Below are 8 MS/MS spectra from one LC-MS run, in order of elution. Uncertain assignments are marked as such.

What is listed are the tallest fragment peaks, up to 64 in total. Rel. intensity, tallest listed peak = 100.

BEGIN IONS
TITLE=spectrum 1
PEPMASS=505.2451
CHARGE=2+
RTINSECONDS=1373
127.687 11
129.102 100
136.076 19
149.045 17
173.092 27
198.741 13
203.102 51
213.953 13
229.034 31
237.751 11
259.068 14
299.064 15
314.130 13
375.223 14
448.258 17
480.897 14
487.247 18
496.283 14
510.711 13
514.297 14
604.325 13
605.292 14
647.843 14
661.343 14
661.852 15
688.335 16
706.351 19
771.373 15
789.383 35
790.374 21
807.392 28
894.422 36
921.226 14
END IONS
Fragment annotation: [(203.102, "y2+"), (605.292, "b5+"), (706.351, "b6+"), (807.392, "b7+"), (894.422, "b8+"), (688.335, "b6-H2O+"), (789.383, "b7-H2O+"), (790.374, "b7-NH3+"), (136.076, "immonium Y")]
Hits:
1. KPSEYTTSP, 90%
PTMs: none | Share of listed intensity explained: 34% | Bonds covered: 4 of 8 | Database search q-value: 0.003 | Measured neutral mass: 1008.476 Da

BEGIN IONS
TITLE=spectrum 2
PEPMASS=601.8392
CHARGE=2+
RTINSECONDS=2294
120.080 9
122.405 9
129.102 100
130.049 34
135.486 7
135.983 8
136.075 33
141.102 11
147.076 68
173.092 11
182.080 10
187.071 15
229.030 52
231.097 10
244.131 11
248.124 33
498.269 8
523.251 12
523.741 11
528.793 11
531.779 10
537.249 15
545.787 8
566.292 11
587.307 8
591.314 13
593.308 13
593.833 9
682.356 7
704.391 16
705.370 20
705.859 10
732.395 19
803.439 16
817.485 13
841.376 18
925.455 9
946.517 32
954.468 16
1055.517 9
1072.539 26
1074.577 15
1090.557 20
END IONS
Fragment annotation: [(591.314, "y5+"), (704.391, "y6+"), (817.485, "y7+"), (946.517, "y8+"), (1074.577, "y9+"), (528.793, "y9-H2O++")]
Hits:
1. KQELIESISR, 90%
PTMs: none | Share of listed intensity explained: 13% | Bonds covered: 5 of 9 | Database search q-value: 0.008 | Measured neutral mass: 1201.664 Da

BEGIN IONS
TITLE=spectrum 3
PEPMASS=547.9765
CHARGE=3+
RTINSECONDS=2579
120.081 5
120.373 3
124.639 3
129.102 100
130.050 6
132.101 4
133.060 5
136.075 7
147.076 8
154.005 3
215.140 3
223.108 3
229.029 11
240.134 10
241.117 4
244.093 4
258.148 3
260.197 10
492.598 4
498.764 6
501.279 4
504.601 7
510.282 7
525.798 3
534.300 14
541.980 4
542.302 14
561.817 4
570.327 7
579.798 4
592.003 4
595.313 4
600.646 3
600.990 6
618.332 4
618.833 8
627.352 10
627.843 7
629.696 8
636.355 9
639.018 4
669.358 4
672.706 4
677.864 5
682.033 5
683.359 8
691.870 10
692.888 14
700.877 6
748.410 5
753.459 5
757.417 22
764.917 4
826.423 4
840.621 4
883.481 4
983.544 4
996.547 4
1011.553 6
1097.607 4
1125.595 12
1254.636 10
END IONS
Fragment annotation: [(132.101, "y1+"), (260.197, "y2+"), (636.355, "y10++"), (692.888, "y11++"), (757.417, "y12++"), (258.148, "b2+"), (570.327, "b9++"), (627.352, "b10++"), (691.870, "b11++"), (627.843, "y10-NH3++"), (748.410, "y12-H2O++"), (240.134, "b2-H2O+"), (241.117, "b2-NH3+"), (561.817, "b9-NH3++"), (618.332, "b10-H2O++"), (618.833, "b10-NH3++"), (683.359, "b11-NH3++"), (541.980, "p-H2O+++"), (542.302, "p-NH3+++")]
Hits:
1. KEILRLQEENEKL, 99%
PTMs: none | Share of listed intensity explained: 33% | Bonds covered: 7 of 12 | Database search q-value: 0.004 | Measured neutral mass: 1640.908 Da

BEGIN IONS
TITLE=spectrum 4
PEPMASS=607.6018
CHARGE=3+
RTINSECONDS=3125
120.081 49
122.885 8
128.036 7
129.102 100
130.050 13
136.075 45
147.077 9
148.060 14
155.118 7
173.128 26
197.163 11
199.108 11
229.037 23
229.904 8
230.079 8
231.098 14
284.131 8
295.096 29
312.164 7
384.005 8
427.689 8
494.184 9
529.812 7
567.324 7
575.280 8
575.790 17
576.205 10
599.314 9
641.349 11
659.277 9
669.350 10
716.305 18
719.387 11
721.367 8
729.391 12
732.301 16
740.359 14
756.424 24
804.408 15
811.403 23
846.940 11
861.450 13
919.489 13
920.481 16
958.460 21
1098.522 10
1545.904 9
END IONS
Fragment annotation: [(576.205, "y5+"), (732.301, "y7+"), (740.359, "b7+"), (811.403, "b8+"), (958.460, "b9+"), (120.081, "immonium F")]
Hits:
1. KAPQEADAFMGVESGHM[Oxidation], 45%
2. KAPQEADAFM[Oxidation]GVESGHM, 45%
Measured neutral mass: 1819.784 Da

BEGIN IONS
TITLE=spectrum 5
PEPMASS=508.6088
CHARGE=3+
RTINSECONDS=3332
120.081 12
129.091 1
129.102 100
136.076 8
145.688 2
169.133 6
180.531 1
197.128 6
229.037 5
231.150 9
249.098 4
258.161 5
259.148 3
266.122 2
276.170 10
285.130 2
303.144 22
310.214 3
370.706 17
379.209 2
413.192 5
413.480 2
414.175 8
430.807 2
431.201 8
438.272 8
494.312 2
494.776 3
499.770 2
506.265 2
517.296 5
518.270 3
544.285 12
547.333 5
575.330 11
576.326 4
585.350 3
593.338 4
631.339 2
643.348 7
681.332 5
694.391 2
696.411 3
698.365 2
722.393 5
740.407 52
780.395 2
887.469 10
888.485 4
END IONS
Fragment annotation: [(517.296, "y5+"), (259.148, "y5++"), (631.339, "y6+"), (698.365, "y12++"), (518.270, "b4+"), (681.332, "b5+"), (780.395, "b6+"), (494.776, "y9-H2O++"), (544.285, "b9-NH3++"), (136.076, "immonium Y")]
Hits:
1. KLEM[Oxidation]YVLNPVKSS, 90%
PTMs: oxidation on M4 | Share of listed intensity explained: 11% | Bonds covered: 6 of 12 | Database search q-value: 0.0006 | Measured neutral mass: 1522.805 Da

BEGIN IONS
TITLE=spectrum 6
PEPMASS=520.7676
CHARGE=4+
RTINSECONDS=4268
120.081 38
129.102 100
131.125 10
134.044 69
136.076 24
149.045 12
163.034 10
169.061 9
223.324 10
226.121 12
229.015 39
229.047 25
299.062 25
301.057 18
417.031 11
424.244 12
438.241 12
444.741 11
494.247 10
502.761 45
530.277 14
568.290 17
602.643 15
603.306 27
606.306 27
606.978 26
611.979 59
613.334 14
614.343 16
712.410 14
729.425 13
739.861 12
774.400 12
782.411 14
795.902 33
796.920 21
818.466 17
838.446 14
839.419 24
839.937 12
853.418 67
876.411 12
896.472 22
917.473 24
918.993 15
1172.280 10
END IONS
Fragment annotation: [(134.044, "y1+"), (729.425, "y6+"), (603.306, "y10++"), (438.241, "b8++"), (502.761, "b9++"), (568.290, "b10++"), (917.473, "b16++"), (611.979, "b16+++"), (613.334, "y5-NH3+"), (712.410, "y6-NH3+"), (226.121, "b2-H2O+"), (494.247, "b9-NH3++"), (120.081, "immonium F")]
Hits:
1. KDFASRGIEMSEVRLNLD, 90%
PTMs: none | Share of listed intensity explained: 34% | Bonds covered: 6 of 17 | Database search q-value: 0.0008 | Measured neutral mass: 2079.041 Da

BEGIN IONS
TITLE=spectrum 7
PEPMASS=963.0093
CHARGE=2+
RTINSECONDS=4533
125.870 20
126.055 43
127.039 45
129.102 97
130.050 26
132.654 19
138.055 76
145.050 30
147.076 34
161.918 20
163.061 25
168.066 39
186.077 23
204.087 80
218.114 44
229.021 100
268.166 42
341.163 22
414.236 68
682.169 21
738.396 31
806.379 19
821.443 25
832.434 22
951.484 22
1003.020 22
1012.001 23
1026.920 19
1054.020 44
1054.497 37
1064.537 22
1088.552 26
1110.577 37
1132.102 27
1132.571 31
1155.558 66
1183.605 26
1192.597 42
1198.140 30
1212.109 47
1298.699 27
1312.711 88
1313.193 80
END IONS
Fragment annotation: none made
Hits: no confident match
Measured neutral mass: 1924.004 Da

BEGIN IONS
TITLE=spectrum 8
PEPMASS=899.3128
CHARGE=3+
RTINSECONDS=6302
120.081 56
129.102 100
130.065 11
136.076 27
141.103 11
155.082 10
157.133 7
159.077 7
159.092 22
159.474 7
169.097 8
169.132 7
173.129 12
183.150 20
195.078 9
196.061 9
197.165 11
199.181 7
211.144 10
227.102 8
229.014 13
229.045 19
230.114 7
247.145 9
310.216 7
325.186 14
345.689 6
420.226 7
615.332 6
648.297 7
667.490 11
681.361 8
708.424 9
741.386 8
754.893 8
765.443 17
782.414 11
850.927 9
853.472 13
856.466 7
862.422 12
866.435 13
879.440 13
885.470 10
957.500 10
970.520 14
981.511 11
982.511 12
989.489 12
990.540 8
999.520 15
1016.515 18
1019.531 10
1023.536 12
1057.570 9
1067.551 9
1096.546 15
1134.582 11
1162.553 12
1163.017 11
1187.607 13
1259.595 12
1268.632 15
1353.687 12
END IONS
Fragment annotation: none made
Hits: no confident match
Measured neutral mass: 2694.917 Da

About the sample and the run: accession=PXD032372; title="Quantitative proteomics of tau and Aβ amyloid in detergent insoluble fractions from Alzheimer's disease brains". Species sampled: Homo sapiens. Cleavage enzyme: Lys-N. Spectra were recorded on Orbitrap Eclipse using HCD fragmentation.